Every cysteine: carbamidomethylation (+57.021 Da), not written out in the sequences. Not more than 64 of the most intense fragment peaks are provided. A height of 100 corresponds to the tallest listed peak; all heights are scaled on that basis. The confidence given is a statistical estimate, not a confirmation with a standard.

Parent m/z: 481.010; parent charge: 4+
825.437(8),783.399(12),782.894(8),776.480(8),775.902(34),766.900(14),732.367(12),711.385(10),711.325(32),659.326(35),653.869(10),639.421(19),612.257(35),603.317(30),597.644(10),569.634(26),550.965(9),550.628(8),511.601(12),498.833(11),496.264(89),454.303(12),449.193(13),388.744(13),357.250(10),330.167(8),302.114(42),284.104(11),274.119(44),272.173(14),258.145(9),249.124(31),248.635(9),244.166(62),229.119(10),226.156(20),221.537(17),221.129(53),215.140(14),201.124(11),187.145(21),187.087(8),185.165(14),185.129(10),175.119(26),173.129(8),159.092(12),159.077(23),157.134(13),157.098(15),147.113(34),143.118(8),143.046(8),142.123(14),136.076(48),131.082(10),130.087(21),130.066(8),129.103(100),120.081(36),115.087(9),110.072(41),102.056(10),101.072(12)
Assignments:
m/z 147.113: y1 +K
m/z 244.166: y2 +P
m/z 357.250: y3 +L
m/z 454.303: y4 +P
m/z 639.421: y6 +GK
m/z 776.480: y7 +H
m/z 388.744: y7++
m/z 653.869: y11++
m/z 711.385: y12++ +D
m/z 775.902: y13++ +E
m/z 825.437: y14++ +V
m/z 550.628: y14+++
m/z 569.634: y15+++ +G
m/z 603.317: y16+++ +T
m/z 215.140: b2 +IT
m/z 782.894: b14++
m/z 129.103: y1-H2O
m/z 130.087: y1-NH3
m/z 226.156: y2-H2O
m/z 766.900: y13-H2O++
m/z 187.145: a2
m/z 258.145: TGV internal
m/z 102.056: imm. E
m/z 110.072: imm. H
m/z 159.092: imm. W
m/z 550.965: y14+++ 13C
m/z 783.399: b14++ 13C
Peptide call: ITGVEDKESWHGKPLPK
Confidence: very high
Next best: -
Calculated mass: 1920.0105 Da
Explained intensity: 43%
Cleavages seen: 12 of 16
Protein match: Transketolase (TKT, P29401)
Residues: 248-264
Observed mass: 1920.011 Da

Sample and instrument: The sample was obtained from Homo sapiens. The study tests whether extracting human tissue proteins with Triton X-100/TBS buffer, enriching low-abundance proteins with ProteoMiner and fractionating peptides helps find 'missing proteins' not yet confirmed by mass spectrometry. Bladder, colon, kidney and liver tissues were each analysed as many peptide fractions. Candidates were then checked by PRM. Fragmentation = HCD.